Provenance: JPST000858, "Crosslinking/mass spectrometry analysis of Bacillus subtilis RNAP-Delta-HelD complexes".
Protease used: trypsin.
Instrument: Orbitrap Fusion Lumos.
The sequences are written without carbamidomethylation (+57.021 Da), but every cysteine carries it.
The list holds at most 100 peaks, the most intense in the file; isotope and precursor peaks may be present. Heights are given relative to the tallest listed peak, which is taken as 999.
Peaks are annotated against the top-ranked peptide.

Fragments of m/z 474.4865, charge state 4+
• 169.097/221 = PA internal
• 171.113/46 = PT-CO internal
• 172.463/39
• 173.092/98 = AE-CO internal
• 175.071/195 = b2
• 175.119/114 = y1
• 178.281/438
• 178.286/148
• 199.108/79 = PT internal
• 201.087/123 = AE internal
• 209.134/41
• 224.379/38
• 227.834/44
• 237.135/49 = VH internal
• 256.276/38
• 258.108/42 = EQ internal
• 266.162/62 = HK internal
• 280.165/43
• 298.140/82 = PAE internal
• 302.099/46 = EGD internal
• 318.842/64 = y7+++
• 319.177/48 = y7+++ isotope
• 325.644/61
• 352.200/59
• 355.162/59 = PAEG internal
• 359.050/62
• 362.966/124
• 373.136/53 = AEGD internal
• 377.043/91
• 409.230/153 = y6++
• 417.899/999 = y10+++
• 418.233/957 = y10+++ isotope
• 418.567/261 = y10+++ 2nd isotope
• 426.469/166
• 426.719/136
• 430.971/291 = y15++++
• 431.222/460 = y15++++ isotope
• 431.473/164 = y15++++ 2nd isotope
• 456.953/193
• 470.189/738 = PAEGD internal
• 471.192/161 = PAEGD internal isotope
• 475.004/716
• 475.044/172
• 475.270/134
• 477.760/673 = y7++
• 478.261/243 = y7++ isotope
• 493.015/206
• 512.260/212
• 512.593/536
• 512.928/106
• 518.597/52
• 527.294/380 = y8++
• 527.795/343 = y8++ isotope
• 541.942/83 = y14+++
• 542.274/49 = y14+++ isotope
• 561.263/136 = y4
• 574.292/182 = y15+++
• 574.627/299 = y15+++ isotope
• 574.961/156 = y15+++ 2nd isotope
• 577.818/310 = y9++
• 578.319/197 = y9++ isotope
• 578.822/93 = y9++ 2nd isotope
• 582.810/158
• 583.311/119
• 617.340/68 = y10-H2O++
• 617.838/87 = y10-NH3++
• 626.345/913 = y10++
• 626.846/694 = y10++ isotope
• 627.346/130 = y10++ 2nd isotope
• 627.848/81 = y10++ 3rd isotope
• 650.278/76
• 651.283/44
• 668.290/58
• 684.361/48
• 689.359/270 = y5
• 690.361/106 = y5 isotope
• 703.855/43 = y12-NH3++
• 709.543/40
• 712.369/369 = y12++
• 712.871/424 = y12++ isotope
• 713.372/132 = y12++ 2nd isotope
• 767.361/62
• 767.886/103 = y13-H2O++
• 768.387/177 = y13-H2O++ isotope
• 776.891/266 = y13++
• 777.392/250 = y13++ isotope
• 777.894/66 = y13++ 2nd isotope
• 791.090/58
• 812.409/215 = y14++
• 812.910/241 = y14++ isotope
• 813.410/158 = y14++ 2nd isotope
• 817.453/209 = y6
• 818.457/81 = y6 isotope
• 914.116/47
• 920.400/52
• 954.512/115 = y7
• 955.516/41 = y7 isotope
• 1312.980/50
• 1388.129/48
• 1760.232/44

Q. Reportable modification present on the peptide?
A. Negative.

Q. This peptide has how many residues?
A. Number of residues: 17.

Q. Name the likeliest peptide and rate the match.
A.
1) SSPAEGDPTVHKKEQER (confident)